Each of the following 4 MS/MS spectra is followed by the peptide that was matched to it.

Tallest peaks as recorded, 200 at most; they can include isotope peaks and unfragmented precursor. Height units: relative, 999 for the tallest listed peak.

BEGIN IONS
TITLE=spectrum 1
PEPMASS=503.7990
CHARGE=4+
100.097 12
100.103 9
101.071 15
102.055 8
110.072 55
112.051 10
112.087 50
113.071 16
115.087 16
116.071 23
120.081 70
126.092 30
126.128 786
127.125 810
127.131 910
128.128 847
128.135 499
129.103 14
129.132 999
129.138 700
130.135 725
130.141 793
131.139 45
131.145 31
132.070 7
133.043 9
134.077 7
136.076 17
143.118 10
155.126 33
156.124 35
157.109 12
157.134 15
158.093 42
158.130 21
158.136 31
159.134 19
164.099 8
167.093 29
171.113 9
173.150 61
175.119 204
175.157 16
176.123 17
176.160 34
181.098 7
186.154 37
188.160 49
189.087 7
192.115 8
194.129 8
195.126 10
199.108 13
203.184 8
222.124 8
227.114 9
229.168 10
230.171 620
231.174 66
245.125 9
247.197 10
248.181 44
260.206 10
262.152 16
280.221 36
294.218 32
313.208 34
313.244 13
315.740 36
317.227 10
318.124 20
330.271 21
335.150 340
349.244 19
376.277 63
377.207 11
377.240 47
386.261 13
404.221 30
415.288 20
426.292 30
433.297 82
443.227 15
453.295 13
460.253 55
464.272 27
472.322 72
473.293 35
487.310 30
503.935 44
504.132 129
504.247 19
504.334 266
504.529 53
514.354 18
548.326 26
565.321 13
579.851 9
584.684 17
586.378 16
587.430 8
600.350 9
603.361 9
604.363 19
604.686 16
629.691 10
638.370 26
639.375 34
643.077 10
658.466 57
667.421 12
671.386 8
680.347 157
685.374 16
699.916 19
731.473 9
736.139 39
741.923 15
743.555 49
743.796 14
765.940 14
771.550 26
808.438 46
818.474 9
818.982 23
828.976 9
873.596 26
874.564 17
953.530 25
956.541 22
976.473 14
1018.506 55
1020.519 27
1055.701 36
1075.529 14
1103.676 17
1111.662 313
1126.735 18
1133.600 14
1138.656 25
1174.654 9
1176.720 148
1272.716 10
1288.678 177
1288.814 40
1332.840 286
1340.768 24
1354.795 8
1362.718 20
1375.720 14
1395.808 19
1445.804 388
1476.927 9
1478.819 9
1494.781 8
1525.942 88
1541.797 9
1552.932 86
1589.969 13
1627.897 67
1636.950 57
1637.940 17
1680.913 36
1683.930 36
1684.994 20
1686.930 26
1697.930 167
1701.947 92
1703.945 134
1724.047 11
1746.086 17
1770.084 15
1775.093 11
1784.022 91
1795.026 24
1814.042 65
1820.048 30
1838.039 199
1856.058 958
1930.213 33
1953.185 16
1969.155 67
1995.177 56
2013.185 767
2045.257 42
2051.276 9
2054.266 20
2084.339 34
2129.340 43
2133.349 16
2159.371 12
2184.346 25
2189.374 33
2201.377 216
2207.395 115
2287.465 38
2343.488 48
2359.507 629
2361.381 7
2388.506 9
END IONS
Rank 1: [+229.1629]-FSTDTK[+229.1629]GK[+229.1629]PTSR
Assignment confidence: high
Interpreted peaks: 175.12 = y1, 262.15 = y2, 460.25 = y4, 1332.84 = y8, 818.47 = y11++, 377.24 = b1, 464.27 = b2, 565.32 = b3, 680.35 = b4, 1138.66 = b6, 1552.93 = b8, 157.11 = y1-H2O, 158.09 = y1-NH3, 245.13 = y2-NH3, 443.23 = y4-NH3, 1820.05 = b11-H2O, 349.24 = a1, 112.09 = R-NH3 immonium, 120.08 = F immonium, 230.17 = cleaved tag, 126.13 = reporter, 127.13 = reporter, 127.13 = reporter, 128.13 = reporter, 128.14 = reporter, 129.13 = reporter, 129.14 = reporter, 130.14 = reporter, 130.14 = reporter, 131.14 = reporter, 131.15 = reporter, 176.12 = y1 13C, 231.17 = cleaved tag 13C

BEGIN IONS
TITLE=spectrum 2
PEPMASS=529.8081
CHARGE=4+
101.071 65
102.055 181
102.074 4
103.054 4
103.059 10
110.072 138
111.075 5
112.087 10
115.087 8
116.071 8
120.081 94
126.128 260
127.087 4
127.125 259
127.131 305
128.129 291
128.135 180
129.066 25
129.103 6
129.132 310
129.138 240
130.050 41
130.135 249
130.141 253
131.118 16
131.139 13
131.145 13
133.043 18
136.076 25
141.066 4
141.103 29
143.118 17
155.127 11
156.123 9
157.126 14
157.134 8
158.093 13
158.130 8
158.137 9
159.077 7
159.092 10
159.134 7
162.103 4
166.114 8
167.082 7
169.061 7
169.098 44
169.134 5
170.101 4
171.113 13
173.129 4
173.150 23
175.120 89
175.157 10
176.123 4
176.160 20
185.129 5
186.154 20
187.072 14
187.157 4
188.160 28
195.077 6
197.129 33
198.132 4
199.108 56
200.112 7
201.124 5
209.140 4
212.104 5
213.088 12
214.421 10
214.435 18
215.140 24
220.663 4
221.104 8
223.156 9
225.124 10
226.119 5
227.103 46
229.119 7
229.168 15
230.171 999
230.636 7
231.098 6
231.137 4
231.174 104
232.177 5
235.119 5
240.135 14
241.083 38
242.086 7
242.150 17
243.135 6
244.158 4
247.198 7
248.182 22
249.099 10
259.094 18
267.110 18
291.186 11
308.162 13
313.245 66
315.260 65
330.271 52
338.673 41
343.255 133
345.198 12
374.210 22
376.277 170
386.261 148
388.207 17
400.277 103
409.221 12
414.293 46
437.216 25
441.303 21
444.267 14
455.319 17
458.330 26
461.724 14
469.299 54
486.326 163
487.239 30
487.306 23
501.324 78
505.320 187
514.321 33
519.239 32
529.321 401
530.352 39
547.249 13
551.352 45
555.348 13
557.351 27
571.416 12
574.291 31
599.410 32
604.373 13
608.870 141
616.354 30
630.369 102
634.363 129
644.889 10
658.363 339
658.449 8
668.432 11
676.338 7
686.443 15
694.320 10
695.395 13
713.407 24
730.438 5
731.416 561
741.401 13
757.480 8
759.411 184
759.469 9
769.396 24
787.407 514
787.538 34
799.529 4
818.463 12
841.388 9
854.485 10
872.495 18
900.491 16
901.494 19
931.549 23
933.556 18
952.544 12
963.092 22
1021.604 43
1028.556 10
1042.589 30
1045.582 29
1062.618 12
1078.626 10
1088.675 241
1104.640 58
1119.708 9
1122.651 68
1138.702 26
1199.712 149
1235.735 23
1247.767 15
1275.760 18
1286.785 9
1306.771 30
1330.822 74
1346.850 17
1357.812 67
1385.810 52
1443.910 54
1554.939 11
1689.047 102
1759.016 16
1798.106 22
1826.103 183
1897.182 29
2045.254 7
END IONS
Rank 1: [+229.1629]-IGEEEIQK[+229.1629]PEEK[+229.1629]
Assignment confidence: very high
Interpreted peaks: 376.28 = y1, 505.32 = y2, 634.36 = y3, 731.42 = y4, 1088.68 = y5, 608.87 = y6++, 343.26 = b1, 400.28 = b2, 658.36 = b4, 787.41 = b5, 900.49 = b6, 1028.56 = b7, 1385.81 = b8, 487.31 = y2-H2O, 244.16 = y2-H2O++, 616.35 = y3-H2O, 713.41 = y4-H2O, 1199.71 = y6-NH3, 769.40 = b5-H2O, 315.26 = a1, 501.32 = a3, 630.37 = a4, 759.41 = a5, 872.50 = a6, 1357.81 = a8, 159.08 = GE-CO internal, 169.06 = GE-H2O internal, 187.07 = GE internal, 199.11 = PE-CO internal, 215.14 = EI-CO internal, 225.12 = EI-H2O internal, 227.10 = PE internal, 231.10 = EE-CO internal, 241.08 = EE-H2O internal, 242.15 = IQ internal, 243.14 = EI internal, 259.09 = EE internal, 455.32 = K[+229.1629]P internal, 458.33 = QK[+229.1629]-CO internal, 486.33 = QK[+229.1629] internal, 599.41 = IQK[+229.1629] internal, 101.07 = Q immonium, 102.06 = E immonium, 230.17 = cleaved tag, 126.13 = reporter, 127.13 = reporter, 127.13 = reporter, 128.13 = reporter, 128.14 = reporter, 129.13 = reporter, 129.14 = reporter, 130.14 = reporter, 130.14 = reporter, 131.14 = reporter, 131.15 = reporter, 102.07 = Q immonium 13C, 103.06 = E immonium 13C, 200.11 = PE-CO internal 13C, 242.09 = EE-H2O internal 13C

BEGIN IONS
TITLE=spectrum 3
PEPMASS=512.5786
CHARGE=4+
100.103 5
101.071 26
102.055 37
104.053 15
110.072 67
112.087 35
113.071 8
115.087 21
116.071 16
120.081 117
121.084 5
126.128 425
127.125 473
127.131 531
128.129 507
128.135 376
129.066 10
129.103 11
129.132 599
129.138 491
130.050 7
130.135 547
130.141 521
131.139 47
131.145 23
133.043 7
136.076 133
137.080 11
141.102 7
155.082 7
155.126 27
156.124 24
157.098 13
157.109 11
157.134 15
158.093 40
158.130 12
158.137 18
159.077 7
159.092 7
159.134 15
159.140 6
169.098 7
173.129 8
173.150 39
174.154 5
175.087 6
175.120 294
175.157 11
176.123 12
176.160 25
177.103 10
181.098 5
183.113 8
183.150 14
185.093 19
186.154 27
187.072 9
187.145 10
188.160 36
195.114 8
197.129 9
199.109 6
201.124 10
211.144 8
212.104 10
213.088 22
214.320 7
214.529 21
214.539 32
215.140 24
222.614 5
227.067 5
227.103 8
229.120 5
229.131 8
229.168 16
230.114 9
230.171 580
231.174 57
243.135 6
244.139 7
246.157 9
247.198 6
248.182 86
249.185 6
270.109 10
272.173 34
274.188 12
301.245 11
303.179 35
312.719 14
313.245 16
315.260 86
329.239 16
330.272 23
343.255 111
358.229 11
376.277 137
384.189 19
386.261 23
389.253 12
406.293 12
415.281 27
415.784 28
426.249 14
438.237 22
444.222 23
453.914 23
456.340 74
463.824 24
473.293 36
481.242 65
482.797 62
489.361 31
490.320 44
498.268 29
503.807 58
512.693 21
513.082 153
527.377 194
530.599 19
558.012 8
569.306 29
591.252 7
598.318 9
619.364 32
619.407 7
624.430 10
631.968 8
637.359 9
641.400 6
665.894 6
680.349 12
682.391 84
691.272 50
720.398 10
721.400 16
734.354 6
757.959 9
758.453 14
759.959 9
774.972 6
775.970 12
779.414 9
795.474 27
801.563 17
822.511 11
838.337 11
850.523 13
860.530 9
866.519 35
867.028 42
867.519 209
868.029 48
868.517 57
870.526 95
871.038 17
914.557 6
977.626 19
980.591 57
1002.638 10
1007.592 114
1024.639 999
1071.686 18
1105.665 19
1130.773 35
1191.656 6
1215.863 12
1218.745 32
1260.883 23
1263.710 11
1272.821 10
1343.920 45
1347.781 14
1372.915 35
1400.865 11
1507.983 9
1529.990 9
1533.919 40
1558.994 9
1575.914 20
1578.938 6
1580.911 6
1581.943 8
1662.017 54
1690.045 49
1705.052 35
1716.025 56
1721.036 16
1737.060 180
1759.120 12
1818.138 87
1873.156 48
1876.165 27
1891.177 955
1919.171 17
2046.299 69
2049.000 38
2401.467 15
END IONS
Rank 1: [+229.1629]-LK[+229.1629]ELEK[+229.1629]ENK[+229.1629]
Assignment confidence: high
Interpreted peaks: 376.28 = y1, 490.32 = y2, 619.36 = y3, 1105.67 = y5, 1218.75 = y6, 1347.78 = y7, 1705.05 = y8, 343.26 = b1, 415.28 = b3++, 1071.69 = b5, 558.01 = b8+++, 473.29 = y2-NH3, 315.26 = a1, 801.56 = a3, 102.06 = E immonium, 230.17 = cleaved tag, 126.13 = reporter, 127.13 = reporter, 127.13 = reporter, 128.13 = reporter, 128.14 = reporter, 129.13 = reporter, 129.14 = reporter, 130.14 = reporter, 130.14 = reporter, 131.14 = reporter, 131.15 = reporter, 231.17 = cleaved tag 13C, 415.78 = b3++ 13C

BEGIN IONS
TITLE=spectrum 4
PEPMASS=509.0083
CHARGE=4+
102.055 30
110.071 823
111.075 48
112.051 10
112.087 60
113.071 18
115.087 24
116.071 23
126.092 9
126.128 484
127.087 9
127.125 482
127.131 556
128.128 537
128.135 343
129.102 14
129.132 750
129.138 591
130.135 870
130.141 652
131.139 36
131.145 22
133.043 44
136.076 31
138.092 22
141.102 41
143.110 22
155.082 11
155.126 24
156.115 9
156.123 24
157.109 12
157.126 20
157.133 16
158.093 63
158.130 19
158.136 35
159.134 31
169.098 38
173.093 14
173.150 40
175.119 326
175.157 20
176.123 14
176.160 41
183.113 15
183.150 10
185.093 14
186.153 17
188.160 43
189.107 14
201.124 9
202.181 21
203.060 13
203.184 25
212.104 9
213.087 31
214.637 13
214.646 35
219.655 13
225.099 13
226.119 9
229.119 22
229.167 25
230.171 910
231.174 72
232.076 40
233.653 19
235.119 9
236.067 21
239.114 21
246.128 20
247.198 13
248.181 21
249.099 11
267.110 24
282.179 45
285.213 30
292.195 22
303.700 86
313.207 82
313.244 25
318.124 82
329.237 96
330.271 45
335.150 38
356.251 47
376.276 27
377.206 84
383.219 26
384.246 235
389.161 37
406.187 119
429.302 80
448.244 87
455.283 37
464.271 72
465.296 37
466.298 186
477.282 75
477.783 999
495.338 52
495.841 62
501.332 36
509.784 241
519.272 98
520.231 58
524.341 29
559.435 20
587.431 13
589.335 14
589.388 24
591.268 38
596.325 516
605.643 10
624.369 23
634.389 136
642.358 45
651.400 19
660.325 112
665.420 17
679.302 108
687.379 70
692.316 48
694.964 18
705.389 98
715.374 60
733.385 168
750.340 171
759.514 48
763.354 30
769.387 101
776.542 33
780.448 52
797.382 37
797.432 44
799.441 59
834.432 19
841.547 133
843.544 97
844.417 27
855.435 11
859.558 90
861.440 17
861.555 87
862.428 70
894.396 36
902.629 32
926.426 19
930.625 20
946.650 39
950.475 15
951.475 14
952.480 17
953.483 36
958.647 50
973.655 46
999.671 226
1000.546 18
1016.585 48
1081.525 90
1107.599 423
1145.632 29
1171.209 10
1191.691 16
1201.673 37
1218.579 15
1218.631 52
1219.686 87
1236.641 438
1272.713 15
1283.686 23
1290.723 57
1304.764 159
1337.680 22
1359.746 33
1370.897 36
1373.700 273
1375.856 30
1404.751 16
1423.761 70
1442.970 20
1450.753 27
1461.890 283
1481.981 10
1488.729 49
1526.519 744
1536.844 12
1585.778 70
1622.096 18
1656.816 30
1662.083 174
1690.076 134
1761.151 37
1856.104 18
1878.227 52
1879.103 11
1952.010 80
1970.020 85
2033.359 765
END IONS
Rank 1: [+229.1629]-M[+15.9949]APDHEK[+229.1629]AC[+57.0215]IAC[+57.0215]R
Assignment confidence: very high
Interpreted peaks: 175.12 = y1, 335.15 = y2, 406.19 = y3, 519.27 = y4, 679.30 = y5, 750.34 = y6, 1107.60 = y7, 1236.64 = y8, 1373.70 = y9, 1488.73 = y10, 1585.78 = y11, 1656.82 = y12, 377.21 = b1, 448.24 = b2, 660.33 = b4, 797.38 = b5, 926.43 = b6, 1283.69 = b7, 157.11 = y1-H2O, 158.09 = y1-NH3, 318.12 = y2-NH3, 389.16 = y3-NH3, 1218.63 = y8-H2O, 384.25 = b2-CH4SO, 596.33 = b4-CH4SO, 733.39 = b5-CH4SO, 862.43 = b6-CH4SO, 1219.69 = b7-CH4SO, 1290.72 = b8-CH4SO, 1450.75 = b9-CH4SO, 769.39 = a5, 589.34 = K[+229.1629]AC[+57.0215] internal, 624.37 = HEK[+229.1629] internal, 102.06 = E immonium, 110.07 = H immonium, 112.09 = R-NH3 immonium, 133.04 = C(cam) immonium, 230.17 = cleaved tag, 126.13 = reporter, 127.13 = reporter, 127.13 = reporter, 128.13 = reporter, 128.14 = reporter, 129.13 = reporter, 129.14 = reporter, 130.14 = reporter, 130.14 = reporter, 131.14 = reporter, 131.15 = reporter, 111.08 = H immonium 13C, 176.12 = y1 13C, 231.17 = cleaved tag 13C

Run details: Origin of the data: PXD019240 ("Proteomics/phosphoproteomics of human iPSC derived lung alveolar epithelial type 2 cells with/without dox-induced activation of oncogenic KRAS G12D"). Sample origin: Homo sapiens. Proteolytic enzyme: trypsin. Instrument for these spectra: Q Exactive HF-X. Fragment m/z values are singly charged equivalents where a charge could be assigned, and as recorded otherwise.